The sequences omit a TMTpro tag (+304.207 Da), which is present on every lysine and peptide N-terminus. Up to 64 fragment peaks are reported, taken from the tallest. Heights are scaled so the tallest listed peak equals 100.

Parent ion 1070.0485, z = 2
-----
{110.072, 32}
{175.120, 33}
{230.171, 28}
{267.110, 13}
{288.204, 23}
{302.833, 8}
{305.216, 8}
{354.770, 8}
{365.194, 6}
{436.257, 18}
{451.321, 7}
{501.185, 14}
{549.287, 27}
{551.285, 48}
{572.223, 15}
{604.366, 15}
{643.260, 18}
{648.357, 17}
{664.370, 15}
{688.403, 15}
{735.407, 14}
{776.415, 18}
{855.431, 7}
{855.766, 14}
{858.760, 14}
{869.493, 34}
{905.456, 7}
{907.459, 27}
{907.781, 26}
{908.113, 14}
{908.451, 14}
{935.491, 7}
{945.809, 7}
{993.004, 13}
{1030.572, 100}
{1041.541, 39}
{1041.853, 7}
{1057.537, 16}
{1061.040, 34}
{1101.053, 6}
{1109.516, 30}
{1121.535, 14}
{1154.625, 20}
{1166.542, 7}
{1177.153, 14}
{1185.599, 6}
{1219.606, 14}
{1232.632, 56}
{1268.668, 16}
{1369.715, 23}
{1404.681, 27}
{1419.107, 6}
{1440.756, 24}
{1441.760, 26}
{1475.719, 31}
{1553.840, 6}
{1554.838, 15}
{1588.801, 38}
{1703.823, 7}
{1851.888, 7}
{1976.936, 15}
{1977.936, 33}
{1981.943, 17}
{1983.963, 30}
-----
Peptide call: MDLAGDSDGWVSLAELR
Est. probability: 99%
Chemical formula: C86[13C]7H148N22[15N]2O31S | Theoretical neutral mass: 2138.0639 Da | Explained intensity: 42% | Backbone bonds with an ion: 10 of 16 | Organism: Mus musculus | Neutral mass: 2138.082 Da | Residues whose order the peaks leave open: G5-D6, S7-D8, W10-V11, S12-E15
What each peak is:
175.120: y1
288.204: y2
305.216: cleaved tag
436.257: b1
551.285: b2
664.370: b3
688.403: y6
735.407: b4
907.459: b6
1030.572: y9
1061.040: prec-H2O^2+
1109.516: b8
1166.542: b9
1232.632: y11
1404.681: y13
1475.719: y14
1588.801: y15
1703.823: y16
1851.888: b15

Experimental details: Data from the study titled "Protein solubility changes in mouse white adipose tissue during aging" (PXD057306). The sample comes from Mus musculus. Experimental condition: run type: fraction series; material: white adipose tissue; fraction: basic pH reverse phase fraction 34. Digestion was done with trypsin. Which instrument and fragmentation? Q Exactive HF and HCD.